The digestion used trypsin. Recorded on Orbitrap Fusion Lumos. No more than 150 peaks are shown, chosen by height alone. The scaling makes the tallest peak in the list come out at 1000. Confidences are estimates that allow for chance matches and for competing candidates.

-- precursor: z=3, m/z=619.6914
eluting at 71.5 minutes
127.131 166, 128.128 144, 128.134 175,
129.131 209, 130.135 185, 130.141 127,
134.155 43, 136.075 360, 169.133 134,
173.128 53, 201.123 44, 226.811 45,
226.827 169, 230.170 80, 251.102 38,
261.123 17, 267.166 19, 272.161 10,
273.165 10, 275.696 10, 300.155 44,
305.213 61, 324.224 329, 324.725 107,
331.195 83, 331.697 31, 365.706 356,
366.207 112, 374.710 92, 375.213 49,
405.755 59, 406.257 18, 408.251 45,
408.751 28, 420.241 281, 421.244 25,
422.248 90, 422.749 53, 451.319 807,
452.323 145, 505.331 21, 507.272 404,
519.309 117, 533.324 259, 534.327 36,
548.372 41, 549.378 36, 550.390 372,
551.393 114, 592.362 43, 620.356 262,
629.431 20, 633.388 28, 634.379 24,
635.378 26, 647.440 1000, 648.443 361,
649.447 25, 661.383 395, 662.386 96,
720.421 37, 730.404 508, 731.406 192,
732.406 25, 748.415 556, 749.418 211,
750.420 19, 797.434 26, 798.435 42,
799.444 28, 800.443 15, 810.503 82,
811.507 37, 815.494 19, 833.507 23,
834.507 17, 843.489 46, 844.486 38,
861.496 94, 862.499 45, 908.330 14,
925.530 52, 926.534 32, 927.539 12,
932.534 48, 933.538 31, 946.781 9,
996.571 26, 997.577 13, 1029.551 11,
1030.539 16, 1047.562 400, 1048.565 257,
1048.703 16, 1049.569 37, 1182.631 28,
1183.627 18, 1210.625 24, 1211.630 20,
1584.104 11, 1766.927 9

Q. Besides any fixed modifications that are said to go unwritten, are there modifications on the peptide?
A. Yes. The peptide carries the following: a TMTpro tag on the N-terminus and a TMTpro tag on K11.

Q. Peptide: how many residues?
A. 11 residues long.

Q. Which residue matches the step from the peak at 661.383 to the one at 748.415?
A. Gap 87.032: serine (S), residue mass 87.032.

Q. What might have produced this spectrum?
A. (tmtpro)-DLQSIADYPVK(tmtpro) [almost certain, 99%]

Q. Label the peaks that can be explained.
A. 127.131 is reporter ion, 128.128 is reporter ion, 128.134 is reporter ion, 129.131 is reporter ion, 130.135 is reporter ion, 130.141 is reporter ion, 134.155 is reporter ion, 136.075 is immonium Y, 173.128 is internal SI-CO, 201.123 is internal SI, 261.123 is internal YP, 272.161 is internal SIA, 275.696 is y2^2, 300.155 is internal IAD, 305.213 is tag ion, 324.224 is y3^2, 324.725 is y3^2 M+1, 405.755 is y4^2, 406.257 is y4^2 M+1, 420.241 is b1, 421.244 is b1 M+1, 451.319 is y1, 452.323 is y1 M+1, 505.331 is a2, 533.324 is b2, 534.327 is b2 M+1, 550.390 is y2, 551.393 is y2 M+1, 629.431 is y3-H2O, 633.388 is a3, 647.440 is y3, 648.443 is y3 M+1, 649.447 is y3 M+2, 661.383 is b3, 662.386 is b3 M+1, 720.421 is a4, 730.404 is b4-H2O, 731.406 is b4-H2O M+1, 732.406 is b4-H2O M+2, 748.415 is b4, 749.418 is b4 M+1, 750.420 is b4 M+2, 810.503 is y4, 811.507 is y4 M+1, 833.507 is a5, 834.507 is a5 M+1, 843.489 is b5-H2O, 844.486 is b5-H2O M+1, 861.496 is b5, 862.499 is b5 M+1, 925.530 is y5, 926.534 is y5 M+1, 927.539 is y5 M+2, 932.534 is b6, 933.538 is b6 M+1, 996.571 is y6, 997.577 is y6 M+1, 1029.551 is b7-H2O, 1030.539 is b7-NH3, 1047.562 is b7, 1048.565 is b7 M+1, 1049.569 is b7 M+2, 1182.631 is a8, 1183.627 is a8 M+1, 1210.625 is b8, 1211.630 is b8 M+1

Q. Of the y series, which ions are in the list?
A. y1, y2, y3, y4, y5 and y6.

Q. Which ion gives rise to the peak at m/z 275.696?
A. m/z 275.696 is identified as y2^2, representing the last 2 residues (VK), charge 2+.

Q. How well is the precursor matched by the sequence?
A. The calculated value is m/z 619.6920, and the resulting error is -0.9 ppm.